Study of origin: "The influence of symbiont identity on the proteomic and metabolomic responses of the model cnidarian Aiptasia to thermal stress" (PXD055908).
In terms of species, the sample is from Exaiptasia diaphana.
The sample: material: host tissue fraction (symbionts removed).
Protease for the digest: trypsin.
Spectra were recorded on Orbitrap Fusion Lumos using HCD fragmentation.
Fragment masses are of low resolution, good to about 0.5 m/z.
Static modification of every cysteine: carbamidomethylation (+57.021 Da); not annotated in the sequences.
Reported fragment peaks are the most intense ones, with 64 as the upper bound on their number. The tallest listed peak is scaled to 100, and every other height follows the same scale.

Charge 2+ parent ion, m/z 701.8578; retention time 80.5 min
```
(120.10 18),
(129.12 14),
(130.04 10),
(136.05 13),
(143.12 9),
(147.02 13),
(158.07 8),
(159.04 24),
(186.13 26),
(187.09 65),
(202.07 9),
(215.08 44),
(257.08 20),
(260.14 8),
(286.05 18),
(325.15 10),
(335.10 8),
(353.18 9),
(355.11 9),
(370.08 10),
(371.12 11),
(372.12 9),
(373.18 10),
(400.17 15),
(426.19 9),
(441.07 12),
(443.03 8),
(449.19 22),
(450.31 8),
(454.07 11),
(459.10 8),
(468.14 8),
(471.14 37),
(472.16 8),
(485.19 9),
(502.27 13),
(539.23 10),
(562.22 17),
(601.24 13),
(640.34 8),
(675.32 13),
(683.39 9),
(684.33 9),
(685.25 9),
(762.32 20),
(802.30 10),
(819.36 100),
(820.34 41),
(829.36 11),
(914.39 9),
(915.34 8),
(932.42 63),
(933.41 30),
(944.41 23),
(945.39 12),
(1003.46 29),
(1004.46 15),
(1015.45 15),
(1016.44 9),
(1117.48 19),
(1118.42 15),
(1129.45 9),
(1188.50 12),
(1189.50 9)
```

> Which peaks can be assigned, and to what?
129.12,y(1)-H2O+
147.02,y(1)+
159.04,a(2)+
187.09,b(2)+
260.14,y(2)+
355.11,y(3)-H2O+
370.08,b(4)-H2O+
371.12,b(4)-NH3+
373.18,y(3)+
441.07,b(5)-H2O+
459.10,b(5)+
485.19,y(4)-NH3+
502.27,y(4)+
601.24,y(5)+
802.30,b(8)+
829.36,y(7)+
944.41,y(8)+
945.39,y(8)+ isotope
1015.45,y(9)+
1016.44,y(9)+ isotope
1129.45,y(10)+

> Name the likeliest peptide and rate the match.
DASNADDLVELLK
Estimated probability: 0.99

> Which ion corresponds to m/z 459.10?
It is b(5)+ at m/z 459.10: the first 5 residues (DASNA), charge 1+.

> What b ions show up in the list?
b2, b5 and b8.

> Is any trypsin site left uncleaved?
None were missed.